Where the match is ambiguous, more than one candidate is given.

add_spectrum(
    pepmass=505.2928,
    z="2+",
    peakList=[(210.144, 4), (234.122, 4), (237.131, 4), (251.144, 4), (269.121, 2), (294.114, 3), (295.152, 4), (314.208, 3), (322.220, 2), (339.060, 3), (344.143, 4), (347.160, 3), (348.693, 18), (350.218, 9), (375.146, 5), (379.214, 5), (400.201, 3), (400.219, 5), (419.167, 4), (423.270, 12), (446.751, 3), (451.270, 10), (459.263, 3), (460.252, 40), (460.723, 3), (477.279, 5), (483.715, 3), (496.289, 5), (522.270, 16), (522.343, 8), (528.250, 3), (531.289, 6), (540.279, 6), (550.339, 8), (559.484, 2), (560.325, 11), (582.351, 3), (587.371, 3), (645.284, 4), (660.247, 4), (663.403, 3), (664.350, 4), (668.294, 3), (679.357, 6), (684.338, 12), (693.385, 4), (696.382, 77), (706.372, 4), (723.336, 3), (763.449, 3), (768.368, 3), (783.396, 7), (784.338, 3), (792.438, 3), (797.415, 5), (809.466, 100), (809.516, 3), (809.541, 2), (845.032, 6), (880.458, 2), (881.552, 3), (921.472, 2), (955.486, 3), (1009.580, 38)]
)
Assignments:
* 460.252 = y(4)
* 696.382 = y(6)
* 348.693 = y(6)++
* 809.466 = y(7)
* 314.208 = b(3)
* 451.270 = b(4)
* 550.339 = b(5)
* 679.357 = y(6)-NH3
* 792.438 = y(7)-NH3
* 423.270 = a(4)
* 522.343 = a(5)
* 496.289 = precursor-H2O++
* 1009.580 = precursor
* 350.218 = int(VLH)
Ranking:
#1 TVLHVLGDR: 90%
Molecular formula: C44H76N14O13
Share of listed intensity explained: 61%
Bond coverage: 4 of 8
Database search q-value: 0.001
Source protein: Megakaryocyte and platelet inhibitory receptor G6b (MPIG6B, O95866)
Protein positions: 118-126
Organism: Homo sapiens
Order taken from the database: T1-V2, L6-R9

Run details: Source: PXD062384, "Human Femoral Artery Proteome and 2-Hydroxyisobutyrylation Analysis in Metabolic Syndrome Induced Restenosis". Species: Homo sapiens. Proteins were proteolysed with trypsin. Note that the instrument was timsTOF Pro. Note that fragments of known charge are reported as if singly charged.